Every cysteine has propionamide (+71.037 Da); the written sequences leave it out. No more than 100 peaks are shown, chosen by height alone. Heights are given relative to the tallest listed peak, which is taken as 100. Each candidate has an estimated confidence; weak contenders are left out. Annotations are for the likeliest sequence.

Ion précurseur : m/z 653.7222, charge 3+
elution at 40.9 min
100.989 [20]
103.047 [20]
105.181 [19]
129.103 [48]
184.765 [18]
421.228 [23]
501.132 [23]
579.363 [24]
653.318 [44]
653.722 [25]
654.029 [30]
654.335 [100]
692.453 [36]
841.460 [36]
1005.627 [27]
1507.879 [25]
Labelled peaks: y(4) 579.363, y(5) 692.453, y(8) 1005.627, b(9) 841.460, b(9) 2+ 421.228, p 3+ 653.722
Leading candidate: KGAATNAVQIAELLIKYR
Confidence: weak, 60%
Other possibilities: another sequence or form - weak, 40%

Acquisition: The material is from Desulfofundulus sp. TPOSR. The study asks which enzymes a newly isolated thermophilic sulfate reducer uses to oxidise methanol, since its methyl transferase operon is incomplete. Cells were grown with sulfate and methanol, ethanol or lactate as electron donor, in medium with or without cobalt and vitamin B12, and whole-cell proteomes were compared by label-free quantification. Recorded for this sample: strain: TPOSR (DSM 110707); genome: GCF_011393055.1; material: cells; treatment: lactate (20 mM) as electron donor; time: mid-exponential phase. Digestion enzyme: trypsin. Fragmentation by HCD; spectra measured on Orbitrap Exploris 480.